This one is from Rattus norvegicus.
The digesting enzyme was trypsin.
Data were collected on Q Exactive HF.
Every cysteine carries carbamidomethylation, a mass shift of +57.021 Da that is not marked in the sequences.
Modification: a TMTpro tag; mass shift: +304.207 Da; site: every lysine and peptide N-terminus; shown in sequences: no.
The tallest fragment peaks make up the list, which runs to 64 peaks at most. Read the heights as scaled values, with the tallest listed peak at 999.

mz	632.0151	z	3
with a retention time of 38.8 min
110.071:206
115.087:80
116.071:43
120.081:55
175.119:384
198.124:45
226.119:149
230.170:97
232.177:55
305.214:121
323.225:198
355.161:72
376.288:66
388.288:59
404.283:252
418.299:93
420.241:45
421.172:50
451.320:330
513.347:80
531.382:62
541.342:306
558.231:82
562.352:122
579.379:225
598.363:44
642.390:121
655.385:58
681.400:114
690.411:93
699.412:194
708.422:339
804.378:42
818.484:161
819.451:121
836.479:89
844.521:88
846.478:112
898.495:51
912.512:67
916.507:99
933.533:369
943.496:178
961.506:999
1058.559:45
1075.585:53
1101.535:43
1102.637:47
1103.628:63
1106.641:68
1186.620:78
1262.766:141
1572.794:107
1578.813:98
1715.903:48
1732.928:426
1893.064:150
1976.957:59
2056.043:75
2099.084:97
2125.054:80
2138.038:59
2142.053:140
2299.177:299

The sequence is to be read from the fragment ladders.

Charge 3+ and m/z 632.0151 put the neutral mass of the precursor at 1893.023 Da.

The y ions, taken from the C-terminus, build up from water plus a proton (19.018):
y1 451.320: +432.302 = K(+304.21)
y2 579.379: +128.059 = Q
y3 708.422: +129.043 = E
y4 836.479: +128.057 = Q
y5 933.533: +97.054 = P
From the final y ion to the whole peptide (MH+): 960.50 = a gap that this step does not resolve

b series, read from the N-terminus, beginning at a proton (1.007):
b1 404.283: +403.276 = V with the terminal +304.21
b2 541.342: +137.059 = H
b3 642.390: +101.048 = T
b4 699.412: +57.022 = G
b5 846.478: +147.066 = F
b6 961.506: +115.028 = D
b7 1058.559: +97.053 = P
b8 1186.620: +128.061 = Q
Delta (MH+ - H2O - last b): 689.40 = a gap that this step does not resolve

The spectrum is assigned to VHTGFDPQEQK, calculated mass 1893.024 Da.

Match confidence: 99%
Matched peaks: 110.071 (H immonium), 120.081 (F immonium), 198.124 (int(PQ-CO)), 226.119 (int(PQ)), 305.214 (intact tag), 355.161 (int(PQE)), 376.288 (a1), 404.283 (b1), 421.172 (int(TGFD)), 451.320 (y1), 513.347 (a2), 541.342 (b2), 562.352 (y2-NH3), 579.379 (y2), 642.390 (b3), 681.400 (b4-H2O), 690.411 (y3-H2O), 699.412 (b4), 708.422 (y3), 818.484 (a5), 819.451 (y4-NH3), 836.479 (y4), 846.478 (b5), 916.507 (y5-NH3), 933.533 (y5), 943.496 (b6-H2O), 961.506 (b6), 1058.559 (b7), 1186.620 (b8)